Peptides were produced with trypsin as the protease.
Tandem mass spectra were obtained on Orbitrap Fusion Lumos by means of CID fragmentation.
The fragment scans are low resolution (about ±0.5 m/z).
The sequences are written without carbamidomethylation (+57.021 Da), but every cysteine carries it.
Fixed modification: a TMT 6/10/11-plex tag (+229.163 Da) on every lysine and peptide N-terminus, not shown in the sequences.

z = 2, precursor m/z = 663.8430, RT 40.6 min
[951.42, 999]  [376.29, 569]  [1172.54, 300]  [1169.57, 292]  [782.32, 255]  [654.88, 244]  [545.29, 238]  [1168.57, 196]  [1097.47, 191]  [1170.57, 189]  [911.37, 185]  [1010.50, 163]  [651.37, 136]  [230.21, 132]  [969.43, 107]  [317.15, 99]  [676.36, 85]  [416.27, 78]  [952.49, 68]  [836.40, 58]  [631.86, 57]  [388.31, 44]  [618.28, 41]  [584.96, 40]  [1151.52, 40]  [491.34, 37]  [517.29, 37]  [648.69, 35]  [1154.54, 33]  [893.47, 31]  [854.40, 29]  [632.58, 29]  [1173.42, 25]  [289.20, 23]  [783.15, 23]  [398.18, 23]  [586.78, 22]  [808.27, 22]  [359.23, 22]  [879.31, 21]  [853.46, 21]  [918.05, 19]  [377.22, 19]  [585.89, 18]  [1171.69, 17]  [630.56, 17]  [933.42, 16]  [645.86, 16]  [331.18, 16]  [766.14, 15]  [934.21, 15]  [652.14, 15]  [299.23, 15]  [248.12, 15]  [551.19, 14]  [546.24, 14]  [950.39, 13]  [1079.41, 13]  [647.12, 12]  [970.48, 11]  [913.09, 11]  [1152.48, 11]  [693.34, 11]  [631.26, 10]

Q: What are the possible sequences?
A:
  SVEMCDK (almost certain)

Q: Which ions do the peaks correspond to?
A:
y(1)	376.29
y(2)	491.34
y(3)	651.37
y(4)	782.32
y(5)	911.37
y(6)	1010.50
b(1)	317.15
b(2)	416.27
b(3)	545.29
b(4)	676.36
b(5)	836.40
b(6)	951.42
y(1)-NH3	359.23
y(5)-H2O	893.47
b(2)-H2O	398.18
a(1)	289.20
a(2)	388.31
a(3)	517.29
parent-H2O++	654.88
y(1) iso1	377.22
b(3) iso1	546.24
y(4) iso1	783.15
b(6) iso1	952.49

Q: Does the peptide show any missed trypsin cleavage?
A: None were missed.

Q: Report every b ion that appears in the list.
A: b1, b2, b3, b4, b5 and b6.

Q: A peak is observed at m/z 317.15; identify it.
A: The peak at m/z 317.15 is assigned to b(1), which represents the first residue (S), charge 1+.